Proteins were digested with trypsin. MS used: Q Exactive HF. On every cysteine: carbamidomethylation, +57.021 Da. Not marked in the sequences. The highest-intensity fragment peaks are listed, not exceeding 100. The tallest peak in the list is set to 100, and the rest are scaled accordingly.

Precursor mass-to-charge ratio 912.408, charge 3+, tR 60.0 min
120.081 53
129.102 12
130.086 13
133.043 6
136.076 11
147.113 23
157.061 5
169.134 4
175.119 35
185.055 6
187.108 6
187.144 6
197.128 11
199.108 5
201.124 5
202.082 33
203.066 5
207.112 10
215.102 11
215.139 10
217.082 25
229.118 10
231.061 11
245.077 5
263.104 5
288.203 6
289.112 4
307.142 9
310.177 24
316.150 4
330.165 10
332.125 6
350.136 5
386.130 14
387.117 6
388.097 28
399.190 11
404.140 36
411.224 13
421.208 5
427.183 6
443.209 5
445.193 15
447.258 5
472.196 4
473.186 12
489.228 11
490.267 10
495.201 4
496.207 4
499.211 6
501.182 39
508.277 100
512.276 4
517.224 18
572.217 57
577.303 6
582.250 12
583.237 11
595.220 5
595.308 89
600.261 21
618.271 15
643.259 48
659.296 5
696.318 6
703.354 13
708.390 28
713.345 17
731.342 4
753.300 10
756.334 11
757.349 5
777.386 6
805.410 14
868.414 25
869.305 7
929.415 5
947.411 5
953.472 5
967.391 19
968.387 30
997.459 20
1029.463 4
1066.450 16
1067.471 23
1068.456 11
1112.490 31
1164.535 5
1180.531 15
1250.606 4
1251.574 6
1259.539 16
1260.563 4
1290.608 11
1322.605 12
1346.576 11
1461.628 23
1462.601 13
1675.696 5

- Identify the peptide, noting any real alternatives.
  SNSDITISELDVDSFDECISPTYK, probability 99%

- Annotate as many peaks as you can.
  147.113 y1+; 310.177 y2+; 411.224 y3+; 508.277 y4+; 595.308 y5+; 708.390 y6+; 868.414 y7+; 997.459 y8+; 1112.490 y9+; 1259.539 y10+; 1346.576 y11+; 1461.628 y12+; 1675.696 y14+; 202.082 b2+; 289.112 b3+; 404.140 b4+; 517.224 b5+; 618.271 b6+; 129.102 y1-H2O+; 130.086 y1-NH3+; 490.267 y4-H2O+; 577.303 y5-H2O+; 185.055 b2-NH3+; 386.130 b4-H2O+; 387.117 b4-NH3+; 499.211 b5-H2O+; 600.261 b6-H2O+; 713.345 b7-H2O+; 929.415 b9-H2O+; 489.228 a5+; 187.108 DV-CO internal; 187.144 IT-CO internal; 197.128 IT-H2O internal; 199.108 PT internal; 201.124 IS internal; 203.066 SD internal; 215.102 DV internal; 215.139 IT internal; 217.082 SE internal; 229.118 DI internal; 245.077 DE internal; 263.104 FD internal; 316.150 SDI internal; 330.165 DIT internal; 332.125 DSF-H2O internal; 350.136 DSF internal; 443.209 LDVD internal; 445.193 SELD internal; 120.081 Imm-F; 133.043 Imm-C(cam); 136.076 Imm-Y

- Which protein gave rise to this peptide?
  Signal-induced proliferation-associated 1-like protein 1 (Sipa1l1, Q8C0T5), residues 174 to 197.

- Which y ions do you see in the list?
  y1, y2, y3, y4, y5, y6, y7, y8, y9, y10, y11, y12 and y14.

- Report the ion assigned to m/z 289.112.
  mz=289.112; ion=b3+; description=the first 3 residues (SNS), charge 1+

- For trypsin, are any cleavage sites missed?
  No site was missed.